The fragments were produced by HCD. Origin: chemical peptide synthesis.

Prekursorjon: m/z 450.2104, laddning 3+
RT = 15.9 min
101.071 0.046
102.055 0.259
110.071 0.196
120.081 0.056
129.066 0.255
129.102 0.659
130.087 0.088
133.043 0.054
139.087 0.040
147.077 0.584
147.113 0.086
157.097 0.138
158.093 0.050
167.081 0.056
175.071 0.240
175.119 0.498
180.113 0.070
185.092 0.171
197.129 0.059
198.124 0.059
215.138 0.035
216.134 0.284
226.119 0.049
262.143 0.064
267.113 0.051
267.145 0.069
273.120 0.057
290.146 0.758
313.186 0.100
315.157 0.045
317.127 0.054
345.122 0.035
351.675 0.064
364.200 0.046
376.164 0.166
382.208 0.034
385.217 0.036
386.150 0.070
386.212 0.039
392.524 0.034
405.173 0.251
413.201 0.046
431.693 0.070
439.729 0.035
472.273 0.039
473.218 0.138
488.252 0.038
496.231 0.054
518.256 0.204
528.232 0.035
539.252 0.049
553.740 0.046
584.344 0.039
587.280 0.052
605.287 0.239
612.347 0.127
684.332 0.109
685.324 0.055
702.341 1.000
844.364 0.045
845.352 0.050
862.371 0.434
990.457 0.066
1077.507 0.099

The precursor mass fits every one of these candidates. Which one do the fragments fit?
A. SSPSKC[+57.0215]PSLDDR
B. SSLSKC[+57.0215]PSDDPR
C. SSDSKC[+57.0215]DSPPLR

A fits best.

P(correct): 99%
Peak identities:
y1	175.12
y2	290.15
y3	405.17
y4	518.26
y5	605.29
y6	702.34
y6²⁺	351.68
y7	862.37
y7²⁺	431.69
y8	990.46
y9	1077.51
y9²⁺	539.25
b2	175.07
y1-NH3	158.09
y2-NH3	273.12
y5-H2O	587.28
y6-H2O	684.33
y7-H2O	844.36
y7-NH3	845.35
a2	147.08
int(SP-CO)	157.10
int(SP-H2O)	167.08
int(SP)	185.09
int(SK-H2O)	198.12
int(SK)	216.13
int(PSK)	313.19
int(C[+57.0215]PS)	345.12
int(SKC[+57.0215])	376.16
int(PSLD)	413.20
int(PSKC[+57.0215])	473.22
int(PSLDD)	528.23
imm C(cam)	133.04